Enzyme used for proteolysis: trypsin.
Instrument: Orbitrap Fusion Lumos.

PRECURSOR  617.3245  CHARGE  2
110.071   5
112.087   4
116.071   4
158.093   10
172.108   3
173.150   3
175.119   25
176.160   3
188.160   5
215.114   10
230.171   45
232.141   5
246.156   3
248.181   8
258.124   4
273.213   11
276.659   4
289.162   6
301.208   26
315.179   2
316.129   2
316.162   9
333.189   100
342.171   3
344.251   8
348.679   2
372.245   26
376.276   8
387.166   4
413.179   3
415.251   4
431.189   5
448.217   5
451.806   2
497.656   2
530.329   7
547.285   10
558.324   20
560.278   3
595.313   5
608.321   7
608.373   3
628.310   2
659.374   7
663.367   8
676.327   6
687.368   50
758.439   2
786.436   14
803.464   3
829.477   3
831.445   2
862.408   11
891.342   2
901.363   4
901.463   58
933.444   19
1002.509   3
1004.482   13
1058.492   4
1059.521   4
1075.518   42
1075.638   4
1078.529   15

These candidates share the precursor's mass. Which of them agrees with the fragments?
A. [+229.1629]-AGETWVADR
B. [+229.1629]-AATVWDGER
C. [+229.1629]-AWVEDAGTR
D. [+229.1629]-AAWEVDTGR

D, that is, [+229.1629]-AAWEVDTGR.

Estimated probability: 99%
Identified fragments: 112.087 -> imm(R-17), 158.093 -> y1-17, 175.119 -> y1, 215.114 -> y2-17, 230.171 -> whole tag, 232.141 -> y2, 258.124 -> internal AW, 273.213 -> a1, 301.208 -> b1, 315.179 -> y3-18, 316.129 -> internal WE, 316.162 -> y3-17, 333.189 -> y3, 344.251 -> a2, 372.245 -> b2, 387.166 -> internal AWE, 431.189 -> y4-17, 448.217 -> y4, 530.329 -> a3, 547.285 -> y5, 558.324 -> b3, 608.321 -> precursor-18(2+), 659.374 -> a4, 676.327 -> y6, 687.368 -> b4, 758.439 -> a5, 786.436 -> b5, 862.408 -> y7, 901.463 -> b6, 933.444 -> y8, 1002.509 -> b7